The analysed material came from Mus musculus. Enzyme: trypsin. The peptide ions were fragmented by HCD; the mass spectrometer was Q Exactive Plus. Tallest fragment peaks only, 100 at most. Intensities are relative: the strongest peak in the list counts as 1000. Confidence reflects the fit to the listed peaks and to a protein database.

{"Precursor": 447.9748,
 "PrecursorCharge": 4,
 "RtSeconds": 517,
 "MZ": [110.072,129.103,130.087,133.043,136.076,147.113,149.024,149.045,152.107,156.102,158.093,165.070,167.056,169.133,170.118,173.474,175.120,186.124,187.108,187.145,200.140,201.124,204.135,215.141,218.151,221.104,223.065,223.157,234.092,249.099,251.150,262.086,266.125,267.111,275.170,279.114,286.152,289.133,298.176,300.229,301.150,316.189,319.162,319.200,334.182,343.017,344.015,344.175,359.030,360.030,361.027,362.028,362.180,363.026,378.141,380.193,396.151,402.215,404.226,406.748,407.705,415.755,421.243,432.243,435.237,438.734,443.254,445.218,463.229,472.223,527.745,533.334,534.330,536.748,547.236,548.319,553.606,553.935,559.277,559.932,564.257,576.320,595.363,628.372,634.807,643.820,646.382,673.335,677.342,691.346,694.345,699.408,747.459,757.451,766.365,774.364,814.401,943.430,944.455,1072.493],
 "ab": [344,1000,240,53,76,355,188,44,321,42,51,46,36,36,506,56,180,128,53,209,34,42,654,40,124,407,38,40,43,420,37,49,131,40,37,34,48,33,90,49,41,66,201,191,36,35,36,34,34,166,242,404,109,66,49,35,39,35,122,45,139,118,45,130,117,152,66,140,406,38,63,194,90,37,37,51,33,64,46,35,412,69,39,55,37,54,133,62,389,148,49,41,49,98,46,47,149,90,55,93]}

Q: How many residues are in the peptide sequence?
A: 13 amino acid residues.

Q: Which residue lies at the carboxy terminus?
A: It is arginine (R).

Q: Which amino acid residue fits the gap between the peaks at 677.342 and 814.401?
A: Between the peaks lies a gap of 137.059, matching histidine (H), for which the residue mass is 137.059.

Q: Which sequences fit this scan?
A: LKC(+57.02)TK(+86.04)EEHLC(+57.02)TQR (85%)

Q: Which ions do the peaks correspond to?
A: 110.072: Imm-H, 133.043: Imm-C(cam), 158.093: y1-NH3, 175.120: y1, 286.152: y2-NH3, 378.141: int. EEH-H2O, 380.193: int. EHL, 396.151: int. EEH, 402.215: b3, 404.226: y3, 407.705: y6^2, 463.229: y10^3, 472.223: y7^2, 527.745: y8-H2O^2, 536.748: y8^2, 547.236: y4-NH3, 559.277: y12^3, 564.257: y4, 634.807: y9-H2O^2, 643.820: y9^2, 677.342: y5, 694.345: y10^2, 774.364: y11^2, 814.401: y6, 943.430: y7, 1072.493: y8

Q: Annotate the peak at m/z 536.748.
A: The annotation at m/z 536.748 is y8^2, which stands for the last 8 residues (EEHLCTQR), charge 2+.

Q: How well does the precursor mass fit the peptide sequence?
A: That is an error of +2.4 ppm, since the calculated m/z is 447.9737.